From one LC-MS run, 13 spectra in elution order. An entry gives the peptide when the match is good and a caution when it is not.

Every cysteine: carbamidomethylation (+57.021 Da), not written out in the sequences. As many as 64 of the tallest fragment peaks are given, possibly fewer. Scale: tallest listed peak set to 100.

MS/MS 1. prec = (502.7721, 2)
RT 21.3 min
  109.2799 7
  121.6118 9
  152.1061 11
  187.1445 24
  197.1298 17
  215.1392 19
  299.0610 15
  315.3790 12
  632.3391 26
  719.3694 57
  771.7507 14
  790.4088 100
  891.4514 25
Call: LTASGAIESR
Reliability: fairly confident
Share of listed intensity explained: 80%
Stretches of unproven order: G5-R10
Marked peaks: 632.3391 [y6] | 719.3694 [y7] | 790.4088 [y8] | 891.4514 [y9] | 215.1392 [b2] | 197.1298 [b2-H2O] | 187.1445 [a2]

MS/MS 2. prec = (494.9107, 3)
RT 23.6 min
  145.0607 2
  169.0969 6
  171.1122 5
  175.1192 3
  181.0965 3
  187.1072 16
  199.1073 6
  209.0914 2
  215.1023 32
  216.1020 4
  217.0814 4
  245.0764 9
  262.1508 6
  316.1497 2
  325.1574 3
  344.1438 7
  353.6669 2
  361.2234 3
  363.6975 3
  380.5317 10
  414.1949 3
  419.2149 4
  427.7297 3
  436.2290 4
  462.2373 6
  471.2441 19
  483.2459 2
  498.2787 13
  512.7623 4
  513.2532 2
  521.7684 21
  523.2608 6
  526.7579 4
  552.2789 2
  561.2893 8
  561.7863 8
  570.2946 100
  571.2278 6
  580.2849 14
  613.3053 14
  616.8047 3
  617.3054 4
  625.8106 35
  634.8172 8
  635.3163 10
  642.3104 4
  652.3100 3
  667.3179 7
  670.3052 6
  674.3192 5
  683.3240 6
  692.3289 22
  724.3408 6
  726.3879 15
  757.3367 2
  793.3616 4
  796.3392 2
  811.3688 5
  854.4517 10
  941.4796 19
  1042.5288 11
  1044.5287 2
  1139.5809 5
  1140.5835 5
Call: VDEPTSQLDHVSR
Reliability: confident
Share of listed intensity explained: 81%
Stretches of unproven order: none
Marked peaks: 175.1192 [y1] | 262.1508 [y2] | 361.2234 [y3] | 498.2787 [y4] | 613.3053 [y5] | 726.3879 [y6] | 363.6975 [y6 2+] | 854.4517 [y7] | 427.7297 [y7 2+] | 941.4796 [y8] | 471.2441 [y8 2+] | 1042.5288 [y9] | 521.7684 [y9 2+] | 1139.5809 [y10] | 570.2946 [y10 2+] | 380.5317 [y10 3+] | 634.8172 [y11 2+] | 692.3289 [y12 2+] | 215.1023 [b2] | 344.1438 [b3] | 757.3367 [b7] | 419.2149 [y7-NH3 2+] | 462.2373 [y8-H2O 2+] | 512.7623 [y9-H2O 2+] | 513.2532 [y9-NH3 2+] | 561.2893 [y10-H2O 2+] | 561.7863 [y10-NH3 2+] | 625.8106 [y11-H2O 2+] | 683.3240 [y12-H2O 2+] | 187.1072 [a2] | 316.1497 [a3] | 171.1122 [PT-CO internal] | 181.0965 [PT-H2O internal] | 199.1073 [PT internal] | 217.0814 [DE-CO internal] | 245.0764 [DE internal] | 642.3104 [PTSQLD internal] | 635.3163 [y11 2+ isotope] | 1140.5835 [y10 isotope]

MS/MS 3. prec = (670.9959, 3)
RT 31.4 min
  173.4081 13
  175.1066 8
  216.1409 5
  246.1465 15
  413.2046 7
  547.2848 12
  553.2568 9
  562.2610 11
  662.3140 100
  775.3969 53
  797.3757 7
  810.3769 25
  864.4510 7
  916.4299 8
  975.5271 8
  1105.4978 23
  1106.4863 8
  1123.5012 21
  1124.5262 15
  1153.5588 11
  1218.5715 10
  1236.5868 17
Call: SSQVGHVDPQ(deam)SLIN(deam)GDSLR
Reliability: fairly confident
Share of listed intensity explained: 76%
Stretches of unproven order: S1-D8, P9-Q10, G15-R19
Marked peaks: 547.2848 [y5] | 662.3140 [y6] | 775.3969 [y7] | 975.5271 [y9] | 810.3769 [b8] | 1123.5012 [b11] | 562.2610 [b11 2+] | 1236.5868 [b12] | 1105.4978 [b11-H2O] | 1106.4863 [b11-NH3] | 553.2568 [b11-H2O 2+] | 1218.5715 [b12-H2O]

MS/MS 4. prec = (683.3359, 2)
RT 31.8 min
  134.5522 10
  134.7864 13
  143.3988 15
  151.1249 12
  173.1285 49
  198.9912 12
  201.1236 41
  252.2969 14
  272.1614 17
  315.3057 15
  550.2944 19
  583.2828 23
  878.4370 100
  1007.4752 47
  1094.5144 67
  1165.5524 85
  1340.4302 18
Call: SIASEGGN(deam)VFEVR
Reliability: fairly confident
Share of listed intensity explained: 81%
Stretches of unproven order: S1-I2, G6-V9, F10-R13
Marked peaks: 550.2944 [y4] | 878.4370 [y8] | 1007.4752 [y9] | 1094.5144 [y10] | 1165.5524 [y11] | 583.2828 [y11 2+] | 201.1236 [b2] | 272.1614 [b3] | 173.1285 [a2]

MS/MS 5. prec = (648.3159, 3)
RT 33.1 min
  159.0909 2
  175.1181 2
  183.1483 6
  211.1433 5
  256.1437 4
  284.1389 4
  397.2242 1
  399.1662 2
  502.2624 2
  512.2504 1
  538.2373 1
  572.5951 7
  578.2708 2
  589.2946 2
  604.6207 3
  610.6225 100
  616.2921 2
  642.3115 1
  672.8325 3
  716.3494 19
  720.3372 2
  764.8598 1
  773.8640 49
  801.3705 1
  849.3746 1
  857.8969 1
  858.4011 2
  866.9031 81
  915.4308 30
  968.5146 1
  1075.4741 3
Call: LPWDSLRPEQ(deam)MSPTER
Reliability: confident
Share of listed intensity explained: 96%
Stretches of unproven order: P8-E9, P13-E15
Marked peaks: 175.1181 [y1] | 502.2624 [y4] | 589.2946 [y5] | 720.3372 [y6] | 849.3746 [y7] | 1075.4741 [y9] | 538.2373 [y9 2+] | 616.2921 [y10 2+] | 672.8325 [y11 2+] | 716.3494 [y12 2+] | 773.8640 [y13 2+] | 866.9031 [y14 2+] | 578.2708 [y14 3+] | 915.4308 [y15 2+] | 610.6225 [y15 3+] | 211.1433 [b2] | 397.2242 [b3] | 512.2504 [b4] | 764.8598 [y13-H2O 2+] | 857.8969 [y14-H2O 2+] | 183.1483 [a2] | 642.3115 [prec-H2O 3+] | 256.1437 [PW-CO internal] | 284.1389 [PW internal] | 399.1662 [PWD internal] | 159.0909 [imm W] | 858.4011 [y14-H2O 2+ isotope]

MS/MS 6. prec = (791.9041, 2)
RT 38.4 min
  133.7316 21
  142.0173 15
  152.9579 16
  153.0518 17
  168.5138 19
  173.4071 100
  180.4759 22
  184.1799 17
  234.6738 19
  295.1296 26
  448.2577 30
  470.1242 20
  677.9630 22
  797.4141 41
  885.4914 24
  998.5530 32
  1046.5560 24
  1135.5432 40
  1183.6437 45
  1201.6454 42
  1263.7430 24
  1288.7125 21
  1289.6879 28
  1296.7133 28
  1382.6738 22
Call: GKYVPIAETIESFE
Reliability: tentative
Marked peaks: 295.1296 [y2] | 1135.5432 [y10] | 448.2577 [b4] | 1201.6454 [b11] | 1183.6437 [b11-H2O]

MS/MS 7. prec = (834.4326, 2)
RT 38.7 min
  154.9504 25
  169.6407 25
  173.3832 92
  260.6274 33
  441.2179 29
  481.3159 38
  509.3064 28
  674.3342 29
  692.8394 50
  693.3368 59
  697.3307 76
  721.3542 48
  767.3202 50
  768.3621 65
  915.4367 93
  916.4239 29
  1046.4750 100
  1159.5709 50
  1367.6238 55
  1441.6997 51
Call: LLGPQLMFAGGGHPTTA
Reliability: fairly confident
Share of listed intensity explained: 64%
Stretches of unproven order: P4-Q5, G10-A17
Marked peaks: 697.3307 [y8] | 768.3621 [y9] | 915.4367 [y10] | 1046.4750 [y11] | 1159.5709 [y12] | 692.8394 [y14 2+] | 1441.6997 [y15] | 721.3542 [y15 2+] | 509.3064 [b5] | 481.3159 [a5] | 693.3368 [y14 2+ isotope]

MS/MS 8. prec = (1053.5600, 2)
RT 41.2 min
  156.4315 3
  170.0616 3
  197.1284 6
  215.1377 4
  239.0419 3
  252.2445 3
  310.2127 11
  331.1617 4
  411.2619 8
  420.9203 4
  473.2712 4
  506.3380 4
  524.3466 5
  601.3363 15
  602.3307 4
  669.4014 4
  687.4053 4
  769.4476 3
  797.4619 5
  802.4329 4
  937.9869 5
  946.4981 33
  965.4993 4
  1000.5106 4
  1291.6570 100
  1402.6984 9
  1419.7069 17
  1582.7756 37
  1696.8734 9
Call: TLPVIYQPSAAYSISAISN(-nh3)K
Reliability: tentative
Marked peaks: 331.1617 [y3] | 802.4329 [y8] | 965.4993 [y9] | 1291.6570 [y13] | 1419.7069 [y14] | 1582.7756 [y15] | 946.4981 [y18 2+] | 215.1377 [b2] | 411.2619 [b4] | 524.3466 [b5] | 687.4053 [b6] | 1402.6984 [y14-NH3] | 937.9869 [y18-NH3 2+] | 197.1284 [b2-H2O] | 506.3380 [b5-H2O] | 669.4014 [b6-H2O] | 797.4619 [b7-H2O] | 310.2127 [LPV internal] | 601.3363 [PVIYQ internal]

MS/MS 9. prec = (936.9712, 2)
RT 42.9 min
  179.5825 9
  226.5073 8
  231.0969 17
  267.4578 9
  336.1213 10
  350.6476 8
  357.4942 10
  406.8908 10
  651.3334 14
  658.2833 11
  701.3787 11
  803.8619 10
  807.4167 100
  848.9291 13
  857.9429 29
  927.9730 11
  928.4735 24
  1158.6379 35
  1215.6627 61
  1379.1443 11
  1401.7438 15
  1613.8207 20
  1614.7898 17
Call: SATPDWGPTLVEELTTR
Reliability: fairly confident
Share of listed intensity explained: 71%
Stretches of unproven order: S1-A2, P4-D5, P8-R17
Marked peaks: 1158.6379 [y10] | 1215.6627 [y11] | 1401.7438 [y12] | 701.3787 [y12 2+] | 1613.8207 [y14] | 807.4167 [y14 2+] | 857.9429 [y15 2+] | 658.2833 [b6] | 848.9291 [y15-H2O 2+] | 927.9730 [prec-H2O 2+] | 928.4735 [prec-NH3 2+]

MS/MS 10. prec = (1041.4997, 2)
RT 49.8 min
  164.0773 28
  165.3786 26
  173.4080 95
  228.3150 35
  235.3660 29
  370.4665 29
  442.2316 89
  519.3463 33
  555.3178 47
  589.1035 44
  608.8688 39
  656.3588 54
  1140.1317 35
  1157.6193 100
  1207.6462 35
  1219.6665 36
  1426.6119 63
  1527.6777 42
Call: AIDAAITPLEAAYDSDLGEF
Reliability: tentative
Marked peaks: 1426.6119 [y13] | 1527.6777 [y14] | 442.2316 [b5] | 555.3178 [b6] | 656.3588 [b7]

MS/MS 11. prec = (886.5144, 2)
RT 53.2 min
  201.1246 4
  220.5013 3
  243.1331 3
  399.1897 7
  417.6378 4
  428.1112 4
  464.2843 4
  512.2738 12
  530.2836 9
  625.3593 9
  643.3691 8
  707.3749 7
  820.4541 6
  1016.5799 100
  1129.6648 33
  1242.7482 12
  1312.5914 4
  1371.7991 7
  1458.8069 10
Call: LSLSQ(deam)ILPVIENFGLK
Reliability: confident
Share of listed intensity explained: 91%
Stretches of unproven order: L1-S2, P8-V9, E11-N12, F13-K16
Marked peaks: 464.2843 [y4] | 707.3749 [y6] | 820.4541 [y7] | 1016.5799 [y9] | 1129.6648 [y10] | 1242.7482 [y11] | 1371.7991 [y12] | 1458.8069 [y13] | 201.1246 [b2] | 530.2836 [b5] | 643.3691 [b6] | 512.2738 [b5-H2O] | 625.3593 [b6-H2O] | 243.1331 [Q(deam)I internal]

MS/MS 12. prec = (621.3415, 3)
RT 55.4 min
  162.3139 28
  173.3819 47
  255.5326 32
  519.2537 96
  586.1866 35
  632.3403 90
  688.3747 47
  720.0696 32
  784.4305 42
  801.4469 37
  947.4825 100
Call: LANFEIILSDLLDQTR as its M+1 isotope
Reliability: fairly confident
Share of listed intensity explained: 70%
Stretches of unproven order: L1-I6, S9-L11, D13-R16
Marked peaks: 519.2537 [y4] | 632.3403 [y5] | 947.4825 [y8] | 688.3747 [b6] | 801.4469 [b7] | 784.4305 [b7-NH3]

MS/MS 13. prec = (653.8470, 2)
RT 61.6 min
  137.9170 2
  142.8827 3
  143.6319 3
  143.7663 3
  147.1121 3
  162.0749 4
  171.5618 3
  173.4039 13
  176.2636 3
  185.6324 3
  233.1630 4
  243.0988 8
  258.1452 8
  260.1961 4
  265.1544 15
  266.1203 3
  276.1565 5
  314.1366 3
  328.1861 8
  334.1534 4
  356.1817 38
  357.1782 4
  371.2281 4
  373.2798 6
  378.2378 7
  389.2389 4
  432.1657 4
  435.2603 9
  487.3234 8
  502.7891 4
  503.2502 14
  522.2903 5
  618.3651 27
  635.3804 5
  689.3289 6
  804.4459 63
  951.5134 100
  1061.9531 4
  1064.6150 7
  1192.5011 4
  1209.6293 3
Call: (fo)-DVIFWMNLLK
Reliability: fairly confident
Share of listed intensity explained: 68%
Stretches of unproven order: D1-V2
Marked peaks: 147.1121 [y1] | 260.1961 [y2] | 373.2798 [y3] | 487.3234 [y4] | 618.3651 [y5] | 804.4459 [y6] | 951.5134 [y7] | 243.0988 [b2] | 356.1817 [b3] | 503.2502 [b4] | 689.3289 [b5] | 328.1861 [a3] | 334.1534 [FW internal]

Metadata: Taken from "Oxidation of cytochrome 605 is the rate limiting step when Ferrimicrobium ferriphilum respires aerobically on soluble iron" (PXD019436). Organism(s): Ferrimicrobium acidiphilum DSM 19497. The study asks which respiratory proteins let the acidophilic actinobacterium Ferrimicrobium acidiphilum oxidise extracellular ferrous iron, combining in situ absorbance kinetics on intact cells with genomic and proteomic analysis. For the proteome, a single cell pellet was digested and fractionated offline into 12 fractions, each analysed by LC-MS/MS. Proteolysis was carried out with trypsin. Mass spectrometer Orbitrap Fusion, fragmentation HCD.